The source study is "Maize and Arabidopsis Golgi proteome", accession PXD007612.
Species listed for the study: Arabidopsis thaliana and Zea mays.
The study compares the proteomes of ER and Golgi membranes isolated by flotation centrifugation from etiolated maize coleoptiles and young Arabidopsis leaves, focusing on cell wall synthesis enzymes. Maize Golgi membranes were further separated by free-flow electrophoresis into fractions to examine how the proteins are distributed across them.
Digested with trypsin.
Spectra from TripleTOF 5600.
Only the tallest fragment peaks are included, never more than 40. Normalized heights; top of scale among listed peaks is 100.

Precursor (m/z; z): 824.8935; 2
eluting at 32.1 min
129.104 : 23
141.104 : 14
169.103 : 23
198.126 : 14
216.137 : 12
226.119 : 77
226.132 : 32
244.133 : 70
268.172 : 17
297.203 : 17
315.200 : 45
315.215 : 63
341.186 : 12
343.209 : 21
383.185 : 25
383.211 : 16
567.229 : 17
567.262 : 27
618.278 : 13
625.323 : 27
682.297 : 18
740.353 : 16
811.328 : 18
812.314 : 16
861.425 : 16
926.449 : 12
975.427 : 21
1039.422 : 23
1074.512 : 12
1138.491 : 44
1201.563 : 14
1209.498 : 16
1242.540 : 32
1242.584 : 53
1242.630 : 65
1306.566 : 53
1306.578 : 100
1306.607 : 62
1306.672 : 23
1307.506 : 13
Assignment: VSGVPAVDLEDGEM(+15.99)KS, 99%
Mods: oxidation on M14
Elemental formula: C68H113N17O28S
Theoretical neutral mass: 1647.7662 Da
Order taken from the database: V1-G3, D8-L9, G12-S16
Peaks accounted for:
567.229,y_5
682.297,y_6 +D
811.328,y_7 +E
1039.422,y_9 +DL
1138.491,y_10 +V
1209.498,y_11 +A
1306.578,y_12 +P
244.133,b_3 +VSG
343.209,b_4 +V
618.278,y_6-CH4SO
975.427,y_9-CH4SO
1242.584,y_12-CH4SO
169.103,b_2-H2O
226.119,b_3-H2O
216.137,a_3
315.200,a_4
341.186,int(SGVP)
625.323,int(PAVDLE)